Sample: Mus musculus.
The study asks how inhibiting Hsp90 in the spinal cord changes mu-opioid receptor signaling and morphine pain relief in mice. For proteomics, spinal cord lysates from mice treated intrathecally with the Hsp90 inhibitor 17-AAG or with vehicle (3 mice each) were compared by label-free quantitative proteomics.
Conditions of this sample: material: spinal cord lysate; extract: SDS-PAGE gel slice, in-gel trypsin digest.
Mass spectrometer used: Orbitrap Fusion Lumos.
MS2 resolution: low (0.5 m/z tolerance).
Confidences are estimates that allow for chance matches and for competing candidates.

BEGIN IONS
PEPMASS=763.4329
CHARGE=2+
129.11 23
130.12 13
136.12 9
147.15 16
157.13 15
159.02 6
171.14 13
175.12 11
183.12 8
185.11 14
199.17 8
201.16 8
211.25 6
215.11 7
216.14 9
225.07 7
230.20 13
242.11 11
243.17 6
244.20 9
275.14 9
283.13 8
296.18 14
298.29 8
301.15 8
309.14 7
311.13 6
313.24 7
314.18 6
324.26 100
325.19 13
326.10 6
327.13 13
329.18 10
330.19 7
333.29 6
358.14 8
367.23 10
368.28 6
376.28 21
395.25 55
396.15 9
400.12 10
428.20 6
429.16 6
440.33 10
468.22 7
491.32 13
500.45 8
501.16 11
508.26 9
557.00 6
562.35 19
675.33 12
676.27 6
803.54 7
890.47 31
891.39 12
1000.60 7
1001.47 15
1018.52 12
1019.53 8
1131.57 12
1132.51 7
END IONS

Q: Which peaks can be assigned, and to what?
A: {"y1": 147.15, "y2": 275.14, "y3": 376.28, "y5": 562.35, "y6": 675.33, "y7": 803.54, "y8": 890.47, "y9": 1018.52, "y10": 1131.57, "b2": 211.25, "b3": 324.26, "b4": 395.25, "b5": 508.26, "y1-H2O": 129.11, "y9-H2O": 1000.60, "a2": 183.12, "a3": 296.18, "a4": 367.23, "y4 or b5-NH3": 491.32, "b4 isotope": 396.15, "y6 isotope": 676.27, "y8 isotope": 891.39, "y9 isotope": 1019.53, "y10 isotope": 1132.51}

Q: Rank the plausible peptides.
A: {"[Ammonia-loss]-QVLALQSQLADTKK": "confident, 99%"}

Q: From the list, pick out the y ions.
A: y1, y2, y3, y5, y6, y7, y8, y9 and y10.

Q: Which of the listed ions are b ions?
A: b2, b3, b4 and b5.

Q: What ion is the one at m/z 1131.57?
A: Peak at m/z 1131.57, assigned y10: the last 10 residues (LQSQLADTKK), charge 1+.